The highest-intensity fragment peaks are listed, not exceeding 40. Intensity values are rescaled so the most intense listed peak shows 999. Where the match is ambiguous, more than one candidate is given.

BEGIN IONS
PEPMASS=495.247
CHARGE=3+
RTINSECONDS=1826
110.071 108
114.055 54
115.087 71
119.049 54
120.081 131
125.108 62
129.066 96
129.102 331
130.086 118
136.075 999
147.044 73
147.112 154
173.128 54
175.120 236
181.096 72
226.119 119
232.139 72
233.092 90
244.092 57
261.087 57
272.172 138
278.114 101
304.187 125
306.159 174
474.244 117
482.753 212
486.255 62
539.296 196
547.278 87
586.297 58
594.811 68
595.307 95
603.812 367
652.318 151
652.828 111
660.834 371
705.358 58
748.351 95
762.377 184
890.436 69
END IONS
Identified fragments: y_1 (175.120); y_4^2 (304.187); y_7^2 (482.753); y_8^2 (539.296); y_9^2 (603.812); y_10^2 (660.834); b_2 (278.114); y_7-NH3^2 (474.244); y_9-H2O^2 (594.811); y_9-NH3^2 (595.307); y_10-NH3^2 (652.318); b_2-NH3 (261.087); int(NE) (244.092); imm(Y) (136.075)
Leading candidate: YNEIQNDYLRR (confidence 99%)
Formula: C64H98N20O21
Theoretical neutral mass: 1482.7215 Da
Precursor neutral mass: 1482.719 Da
Residues whose order the peaks leave open: Q5-D7, Y8-R10

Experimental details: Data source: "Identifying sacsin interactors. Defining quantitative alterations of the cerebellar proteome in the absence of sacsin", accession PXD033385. Organisms in this study: Homo sapiens and Mus musculus. Experimental condition: strain: C57BL/6; material: cerebellum; genotype: wild type; extract: whole tissue lysate (8 M urea); method: Orbitrap Exploris 480. The protein sample was treated with trypsin for digestion. Fragmented using HCD.